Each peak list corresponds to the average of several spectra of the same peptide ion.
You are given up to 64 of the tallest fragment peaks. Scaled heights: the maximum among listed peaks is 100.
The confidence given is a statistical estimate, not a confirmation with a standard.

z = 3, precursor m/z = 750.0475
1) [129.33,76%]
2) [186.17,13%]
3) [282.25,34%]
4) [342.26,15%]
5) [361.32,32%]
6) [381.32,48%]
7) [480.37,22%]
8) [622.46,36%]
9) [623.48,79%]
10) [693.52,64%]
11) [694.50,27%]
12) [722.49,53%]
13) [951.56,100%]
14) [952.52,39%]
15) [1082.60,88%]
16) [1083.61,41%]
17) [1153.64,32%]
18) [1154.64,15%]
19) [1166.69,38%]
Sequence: NKPIAVVGGGDSAMEEANFLTK [0.90]
Elemental formula: C97H158N26O33S
Cleavages seen: 8 of 21
Order not shown by the fragments: N1-V6, G8-S12, N18-F19, L20-K22
Interpreted peaks:
| m/z | ion |
|---|---|
| 361.32 | y3 |
| 622.46 | y5 |
| 623.48 | b6 |
| 693.52 | y6 |
| 694.50 | y6 isotope |
| 722.49 | b7 |
| 951.56 | y8 |
| 952.52 | y8 isotope |
| 1082.60 | y9 |
| 1083.61 | y9 isotope |
| 1153.64 | y10 |
| 1154.64 | y10 isotope |
| 1166.69 | b13 |

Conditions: Species sampled: Zea mays. These are HCD spectra. Low-resolution MS/MS; allow 0.5 m/z on fragment masses.